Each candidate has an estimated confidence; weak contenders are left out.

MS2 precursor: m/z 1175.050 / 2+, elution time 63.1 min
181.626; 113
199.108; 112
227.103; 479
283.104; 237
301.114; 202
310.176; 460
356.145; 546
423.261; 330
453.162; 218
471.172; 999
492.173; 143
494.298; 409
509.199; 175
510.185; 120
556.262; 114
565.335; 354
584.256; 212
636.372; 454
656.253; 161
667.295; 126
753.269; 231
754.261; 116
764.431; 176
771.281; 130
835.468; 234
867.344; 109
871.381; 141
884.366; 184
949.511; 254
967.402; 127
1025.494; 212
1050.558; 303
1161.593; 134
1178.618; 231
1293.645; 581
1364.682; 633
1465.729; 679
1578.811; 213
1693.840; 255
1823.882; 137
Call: EGNPEEDLTADQTNAQAAALYK
Confidence: secure, 99%
Modifications: none | Calculated monoisotopic mass: 2348.0768 Da | Explained intensity: 88%
Assignments: internal PE-CO at 199.11 | internal PE at 227.10 | b3-H2O at 283.10 | b3 at 301.11 | y2 at 310.18 | internal PEE at 356.15 | y3 at 423.26 | internal PEED at 471.17 | y4 at 494.30 | b5-H2O at 509.20 | b5-NH3 at 510.19 | y5 at 565.34 | internal PEEDL at 584.26 | y6 at 636.37 | b6 at 656.25 | b7-H2O at 753.27 | y7 at 764.43 | b7 at 771.28 | y8 at 835.47 | b8-NH3 at 867.34 | b8 at 884.37 | y9 at 949.51 | b9-H2O at 967.40 | y10 at 1050.56 | y11-NH3 at 1161.59 | y11 at 1178.62 | y12 at 1293.65 | y13 at 1364.68 | y14 at 1465.73 | y15 at 1578.81 | y16 at 1693.84

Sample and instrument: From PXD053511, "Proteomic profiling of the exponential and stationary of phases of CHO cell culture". The sample was sourced from Cricetulus griseus. Conditions of this sample: strain: CHO-K1GS (non-antibody producing); material: cell pellet; medium: CD FortiCHO with 4 mM L-glutamine; treatment: cycloheximide before harvest; dose: 100 µg/ml for 5 min; time: 96 h (exponential phase). Protein cleavage by trypsin. For these measurements the instrument was Orbitrap Eclipse and fragmentation was done by HCD.